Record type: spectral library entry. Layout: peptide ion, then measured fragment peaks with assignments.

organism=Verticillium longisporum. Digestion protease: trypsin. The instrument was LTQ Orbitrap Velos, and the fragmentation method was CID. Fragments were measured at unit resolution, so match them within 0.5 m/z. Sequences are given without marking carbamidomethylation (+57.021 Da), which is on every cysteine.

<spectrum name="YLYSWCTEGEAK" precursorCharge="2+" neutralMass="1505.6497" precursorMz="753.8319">
<productMz>249.24 277.08 294.50 395.31 404.38 438.08 490.61 501.29 536.17 554.46 556.24 606.77 615.94 635.43 638.60 651.94 672.15 675.04 689.41 690.51 691.47 695.32 696.13 707.22 713.25 715.25 718.14 720.38 723.56 725.59 731.29 735.35 736.08 741.37 744.22 745.06 774.31 794.38 796.97 808.80 809.93 842.26 850.28 863.50 920.69 931.66 941.51 980.53 986.14 986.75 1004.46 1007.66 1049.34 1067.33 1108.22 1160.78 1180.56 1212.13 1230.58 1234.48 1257.63 1271.35 1289.29 1360.37</productMz>
<rel>253 141 120 210 291 116 222 126 147 113 137 180 939 105 327 200 127 101 142 165 106 218 129 114 141 149 102 124 119 108 221 269 353 315 909 149 102 586 156 111 175 105 151 267 100 102 118 884 135 161 144 256 171 999 97 122 97 103 869 106 180 183 255 190</rel>
<annotation>"a2" "b2" "" "" "y4" "" "" "" "" "" "" "" "y10++" "" "" "" "" "" "" "" "" "b5-H2O" "b5-H2O isotope" "" "b5" "" "" "" "" "" "" "" "" "" "" "" "" "y7" "" "" "" "" "" "" "" "" "" "y8" "" "" "" "" "" "y9" "" "" "" "" "y10" "" "" "" "" ""</annotation>
</spectrum>
Estimated confidence: 99%